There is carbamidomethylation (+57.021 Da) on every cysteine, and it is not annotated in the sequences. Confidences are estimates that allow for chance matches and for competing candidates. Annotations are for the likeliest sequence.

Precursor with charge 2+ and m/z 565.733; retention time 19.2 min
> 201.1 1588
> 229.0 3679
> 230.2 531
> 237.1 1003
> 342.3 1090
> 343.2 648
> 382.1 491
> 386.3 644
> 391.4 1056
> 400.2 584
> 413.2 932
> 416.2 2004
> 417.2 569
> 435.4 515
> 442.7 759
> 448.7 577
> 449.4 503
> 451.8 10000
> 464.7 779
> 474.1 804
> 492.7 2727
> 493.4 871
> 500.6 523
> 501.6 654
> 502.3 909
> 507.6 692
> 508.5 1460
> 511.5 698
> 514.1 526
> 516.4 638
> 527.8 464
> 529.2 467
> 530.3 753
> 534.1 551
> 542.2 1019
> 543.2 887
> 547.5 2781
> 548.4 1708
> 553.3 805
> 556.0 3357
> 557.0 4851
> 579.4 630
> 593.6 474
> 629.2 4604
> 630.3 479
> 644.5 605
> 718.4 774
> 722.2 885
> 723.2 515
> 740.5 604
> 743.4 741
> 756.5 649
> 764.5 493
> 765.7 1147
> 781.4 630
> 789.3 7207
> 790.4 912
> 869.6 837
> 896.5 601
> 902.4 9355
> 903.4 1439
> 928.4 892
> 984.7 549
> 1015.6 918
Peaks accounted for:
413.2 → y3+
542.2 → y4+
629.2 → y5+
789.3 → y6+
902.4 → y7+
451.8 → y7++
516.4 → y8++
229.0 → b2+
342.3 → b3+
502.3 → b4+
718.4 → b6+
508.5 → b8++
201.1 → a2+
557.0 → p-H2O++
630.3 → y5+ iso1
790.4 → y6+ iso1
903.4 → y7+ iso1
Proposed peptides:
* VEICSECHP | very strong, 99%
Elemental formula: C45H71N13O17S2; Calculated mass: 1129.4532 Da; Bonds covered: 7 of 8; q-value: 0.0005; Organism: Bacillus subtilis; Peptide ends: one end was not made by the enzyme

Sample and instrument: The sample is from Bacillus subtilis subsp. subtilis str. 168. Sample conditions: strain: 168 trp+; material: cells (intracellular proteins); extract: Arg-C digest; method: LTQ Orbitrap Elite, CID. Tandem mass spectra were obtained by CID. Expect fragment mass errors of up to 0.5 m/z.